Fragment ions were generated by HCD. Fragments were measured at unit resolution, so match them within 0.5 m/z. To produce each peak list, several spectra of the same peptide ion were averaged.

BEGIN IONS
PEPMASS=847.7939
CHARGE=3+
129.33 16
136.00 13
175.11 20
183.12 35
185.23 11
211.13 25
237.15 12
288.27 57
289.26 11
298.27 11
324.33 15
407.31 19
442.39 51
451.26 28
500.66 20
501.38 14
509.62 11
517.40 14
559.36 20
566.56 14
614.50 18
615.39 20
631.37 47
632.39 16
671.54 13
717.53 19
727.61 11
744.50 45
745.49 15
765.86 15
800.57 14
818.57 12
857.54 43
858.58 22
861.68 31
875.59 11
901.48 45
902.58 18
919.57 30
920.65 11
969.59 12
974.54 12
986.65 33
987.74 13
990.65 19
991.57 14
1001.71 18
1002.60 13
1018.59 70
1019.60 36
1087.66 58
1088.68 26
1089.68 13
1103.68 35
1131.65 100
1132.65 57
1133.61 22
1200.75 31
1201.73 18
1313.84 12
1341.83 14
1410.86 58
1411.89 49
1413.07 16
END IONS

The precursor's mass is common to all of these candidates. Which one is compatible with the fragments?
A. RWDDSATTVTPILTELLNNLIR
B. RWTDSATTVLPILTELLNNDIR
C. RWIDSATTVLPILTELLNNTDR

Which one? B, RWTDSATTVLPILTELLNNDIR.

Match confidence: very strong
Peak labels:
* 175.11 = y_1
* 288.27 = y_2
* 517.40 = y_4
* 631.37 = y_5
* 744.50 = y_6
* 857.54 = y_7
* 986.65 = y_8
* 1087.66 = y_9
* 1200.75 = y_10
* 1313.84 = y_11
* 1410.86 = y_12
* 559.36 = b_4
* 717.53 = b_6
* 818.57 = b_7
* 919.57 = b_8
* 1018.59 = b_9
* 1131.65 = b_10
* 566.56 = b_10 2+
* 1341.83 = b_12
* 671.54 = b_12 2+
* 969.59 = y_8-NH3
* 901.48 = b_8-H2O
* 1103.68 = a_10
* 632.39 = y_5 isotope
* 745.49 = y_6 isotope
* 858.58 = y_7 isotope
* 902.58 = b_8-H2O isotope
* 920.65 = b_8 isotope
* 987.74 = y_8 isotope
* 1019.60 = b_9 isotope
* 1088.68 = y_9 isotope
* 1132.65 = b_10 isotope
* 1201.73 = y_10 isotope
* 1411.89 = y_12 isotope